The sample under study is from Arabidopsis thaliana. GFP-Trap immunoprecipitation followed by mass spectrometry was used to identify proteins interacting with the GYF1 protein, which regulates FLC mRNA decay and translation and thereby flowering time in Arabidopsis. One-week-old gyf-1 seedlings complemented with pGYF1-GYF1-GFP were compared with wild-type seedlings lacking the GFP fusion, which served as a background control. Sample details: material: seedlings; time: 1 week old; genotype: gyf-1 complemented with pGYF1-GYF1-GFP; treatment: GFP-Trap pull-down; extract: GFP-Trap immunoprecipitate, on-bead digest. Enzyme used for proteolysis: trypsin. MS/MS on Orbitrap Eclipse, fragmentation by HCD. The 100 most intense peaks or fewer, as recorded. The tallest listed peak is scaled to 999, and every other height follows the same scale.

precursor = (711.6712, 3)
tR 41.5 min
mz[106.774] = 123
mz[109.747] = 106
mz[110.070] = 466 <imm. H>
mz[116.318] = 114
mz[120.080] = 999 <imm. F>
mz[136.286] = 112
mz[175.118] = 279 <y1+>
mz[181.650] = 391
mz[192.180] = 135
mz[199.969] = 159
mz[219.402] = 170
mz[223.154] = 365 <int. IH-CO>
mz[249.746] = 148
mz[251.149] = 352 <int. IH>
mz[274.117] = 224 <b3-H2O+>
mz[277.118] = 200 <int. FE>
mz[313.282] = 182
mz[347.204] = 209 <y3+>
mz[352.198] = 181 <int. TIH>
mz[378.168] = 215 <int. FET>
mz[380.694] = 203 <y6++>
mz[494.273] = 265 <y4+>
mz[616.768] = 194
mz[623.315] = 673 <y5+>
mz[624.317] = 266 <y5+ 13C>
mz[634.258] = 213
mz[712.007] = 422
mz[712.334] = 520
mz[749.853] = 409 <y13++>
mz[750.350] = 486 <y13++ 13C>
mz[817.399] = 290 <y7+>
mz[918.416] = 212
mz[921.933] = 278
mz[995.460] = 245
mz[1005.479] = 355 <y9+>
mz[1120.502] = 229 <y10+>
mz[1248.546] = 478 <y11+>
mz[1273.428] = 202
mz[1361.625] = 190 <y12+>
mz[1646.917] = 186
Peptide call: GSFETIHIQDSTGHEFATR (high)
Chemical formula: C92H137N27O32
Monoisotopic mass: 2131.9923 Da
Bonds covered: 11 of 18
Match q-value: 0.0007
Neutral mass: 2131.992 Da
Order not shown by the fragments: G1-I6, S11-T12, A17-T18